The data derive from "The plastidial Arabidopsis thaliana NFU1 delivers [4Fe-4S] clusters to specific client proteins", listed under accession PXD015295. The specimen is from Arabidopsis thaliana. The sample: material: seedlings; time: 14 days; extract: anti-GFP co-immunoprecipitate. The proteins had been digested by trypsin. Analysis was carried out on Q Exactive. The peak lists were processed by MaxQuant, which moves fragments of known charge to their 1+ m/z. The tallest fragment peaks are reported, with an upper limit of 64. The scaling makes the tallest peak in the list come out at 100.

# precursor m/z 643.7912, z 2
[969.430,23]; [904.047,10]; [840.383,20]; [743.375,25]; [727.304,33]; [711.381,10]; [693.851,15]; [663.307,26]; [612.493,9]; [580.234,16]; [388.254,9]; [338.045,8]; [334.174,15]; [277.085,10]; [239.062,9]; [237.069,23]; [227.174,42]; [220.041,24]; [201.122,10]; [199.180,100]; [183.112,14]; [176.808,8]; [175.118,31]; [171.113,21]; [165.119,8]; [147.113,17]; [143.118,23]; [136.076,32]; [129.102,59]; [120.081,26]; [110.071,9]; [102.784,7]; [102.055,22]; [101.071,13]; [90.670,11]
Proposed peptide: VAM[Oxidation]ELFEEM[Oxidation]R (prob. 99%)
Formula: C54H87N13O19S2
Intensity explained: 33%
Cleavages seen: 6 of 9
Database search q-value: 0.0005
Residues whose order the peaks leave open: V1-A2, E7-M9
Annotated peaks:
[969.430,23] y7; [904.047,10] n/a; [840.383,20] y6; [743.375,25] n/a; [727.304,33] y5; [711.381,10] n/a; [693.851,15] n/a; [663.307,26] y5-CH4SO; [612.493,9] n/a; [580.234,16] y4; [388.254,9] n/a; [338.045,8] n/a; [334.174,15] n/a; [277.085,10] n/a; [239.062,9] n/a; [237.069,23] n/a; [227.174,42] n/a; [220.041,24] n/a; [201.122,10] n/a; [199.180,100] n/a; [183.112,14] n/a; [176.808,8] n/a; [175.118,31] y1; [171.113,21] b2; [165.119,8] n/a; [147.113,17] n/a; [143.118,23] a2; [136.076,32] n/a; [129.102,59] n/a; [120.081,26] immonium F; [110.071,9] n/a; [102.784,7] n/a; [102.055,22] immonium E; [101.071,13] n/a; [90.670,11] n/a